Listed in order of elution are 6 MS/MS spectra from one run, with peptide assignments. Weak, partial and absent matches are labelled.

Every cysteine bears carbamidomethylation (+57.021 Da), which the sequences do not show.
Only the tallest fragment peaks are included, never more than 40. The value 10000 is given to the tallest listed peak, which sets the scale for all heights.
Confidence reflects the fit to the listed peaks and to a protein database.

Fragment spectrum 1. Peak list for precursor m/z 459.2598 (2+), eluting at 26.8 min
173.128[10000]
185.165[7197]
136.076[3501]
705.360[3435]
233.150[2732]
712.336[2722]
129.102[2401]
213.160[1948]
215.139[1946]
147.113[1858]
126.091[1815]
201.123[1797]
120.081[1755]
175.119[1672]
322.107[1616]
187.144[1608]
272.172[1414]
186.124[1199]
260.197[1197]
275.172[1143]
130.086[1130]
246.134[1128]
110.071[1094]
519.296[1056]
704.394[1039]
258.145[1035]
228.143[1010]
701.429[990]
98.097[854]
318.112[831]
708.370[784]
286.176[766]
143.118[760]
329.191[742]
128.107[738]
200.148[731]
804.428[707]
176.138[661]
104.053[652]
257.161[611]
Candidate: LVADMLQK
Reliability: 90%
Chemical formula: C40H72N10O12S
Peak assignments: 147.11 = y1, 275.17 = y2, 519.30 = y4, 705.36 = y6, 804.43 = y7, 213.16 = b2, 129.10 = y1-H2O, 130.09 = y1-NH3, 257.16 = y2-H2O, 258.15 = y2-NH3, 185.17 = a2, 318.11 = internal-ADM, 104.05 = Imm-M

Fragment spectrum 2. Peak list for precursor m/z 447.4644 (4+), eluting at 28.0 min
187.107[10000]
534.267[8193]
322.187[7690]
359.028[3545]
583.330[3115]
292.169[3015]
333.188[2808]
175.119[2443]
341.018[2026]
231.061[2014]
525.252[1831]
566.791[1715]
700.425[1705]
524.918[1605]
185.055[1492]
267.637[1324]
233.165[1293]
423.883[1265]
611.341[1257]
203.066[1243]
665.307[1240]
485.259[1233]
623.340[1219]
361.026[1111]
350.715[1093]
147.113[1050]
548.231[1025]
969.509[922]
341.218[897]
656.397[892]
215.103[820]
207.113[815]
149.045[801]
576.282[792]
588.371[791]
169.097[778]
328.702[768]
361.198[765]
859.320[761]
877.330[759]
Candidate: unknown

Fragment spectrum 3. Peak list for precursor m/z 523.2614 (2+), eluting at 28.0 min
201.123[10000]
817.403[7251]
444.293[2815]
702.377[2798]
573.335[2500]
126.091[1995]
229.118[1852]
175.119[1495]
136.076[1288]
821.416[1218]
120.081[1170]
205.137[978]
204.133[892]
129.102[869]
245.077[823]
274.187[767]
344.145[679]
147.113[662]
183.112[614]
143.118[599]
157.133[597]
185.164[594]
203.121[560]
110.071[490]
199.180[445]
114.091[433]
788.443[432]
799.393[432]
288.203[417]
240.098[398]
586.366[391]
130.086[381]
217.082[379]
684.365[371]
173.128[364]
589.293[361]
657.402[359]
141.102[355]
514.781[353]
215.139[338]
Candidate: DLDEEGIVR
Reliability: 95%
Chemical formula: C43H72N12O18
Peak assignments: 175.12 = y1, 274.19 = y2, 444.29 = y4, 573.34 = y5, 702.38 = y6, 817.40 = y7, 229.12 = b2, 344.15 = b3, 684.37 = y6-H2O, 799.39 = y7-H2O, 201.12 = a2, 217.08 = internal-DE-CO, 245.08 = internal-DE

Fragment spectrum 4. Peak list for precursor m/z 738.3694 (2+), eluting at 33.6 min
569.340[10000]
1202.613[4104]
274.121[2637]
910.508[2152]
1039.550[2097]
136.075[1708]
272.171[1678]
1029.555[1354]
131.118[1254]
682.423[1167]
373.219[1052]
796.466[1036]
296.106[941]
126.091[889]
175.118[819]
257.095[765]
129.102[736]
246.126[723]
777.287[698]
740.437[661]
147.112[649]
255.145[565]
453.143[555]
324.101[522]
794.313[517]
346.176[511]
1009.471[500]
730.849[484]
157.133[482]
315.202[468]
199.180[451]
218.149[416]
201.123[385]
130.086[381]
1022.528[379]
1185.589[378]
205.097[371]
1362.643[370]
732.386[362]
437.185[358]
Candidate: unassigned

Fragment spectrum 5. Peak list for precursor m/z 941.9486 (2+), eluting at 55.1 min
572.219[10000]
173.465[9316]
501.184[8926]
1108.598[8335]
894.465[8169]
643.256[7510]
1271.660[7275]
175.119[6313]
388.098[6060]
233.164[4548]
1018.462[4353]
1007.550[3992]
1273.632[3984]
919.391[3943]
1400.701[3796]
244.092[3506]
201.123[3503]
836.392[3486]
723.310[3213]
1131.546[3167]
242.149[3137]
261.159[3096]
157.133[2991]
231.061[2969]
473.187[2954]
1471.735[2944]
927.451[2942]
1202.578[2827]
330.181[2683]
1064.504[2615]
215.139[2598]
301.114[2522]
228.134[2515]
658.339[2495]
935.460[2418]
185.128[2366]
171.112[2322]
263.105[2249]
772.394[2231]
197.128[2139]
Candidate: LFSLDNEEVIASGM[Oxidation]ADR
Reliability: 90%
Chemical formula: C79H127N21O30S
Peak assignments: 175.12 = y1, 723.31 = y7, 836.39 = y8, 935.46 = y9, 1064.50 = y10, 261.16 = b2, 772.39 = y8-CH4SO, 330.18 = b3-H2O, 233.16 = a2

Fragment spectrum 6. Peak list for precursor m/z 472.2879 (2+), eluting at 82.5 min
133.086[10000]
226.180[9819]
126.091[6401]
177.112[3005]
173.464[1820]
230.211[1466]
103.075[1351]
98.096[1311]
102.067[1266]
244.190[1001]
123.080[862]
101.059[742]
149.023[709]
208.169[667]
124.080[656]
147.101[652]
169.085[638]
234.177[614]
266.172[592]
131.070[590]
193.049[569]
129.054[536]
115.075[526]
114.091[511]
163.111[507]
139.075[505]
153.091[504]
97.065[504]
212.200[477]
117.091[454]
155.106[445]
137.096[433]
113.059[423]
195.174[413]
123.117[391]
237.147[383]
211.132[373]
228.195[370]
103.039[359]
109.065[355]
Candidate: no reliable match

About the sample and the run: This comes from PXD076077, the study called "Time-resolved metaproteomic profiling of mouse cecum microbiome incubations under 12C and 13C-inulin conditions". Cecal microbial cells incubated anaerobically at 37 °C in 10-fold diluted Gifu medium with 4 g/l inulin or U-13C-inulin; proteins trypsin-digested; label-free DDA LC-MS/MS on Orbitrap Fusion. The proteins were cleaved with trypsin. For these measurements the instrument was Orbitrap Fusion and fragmentation was done by HCD.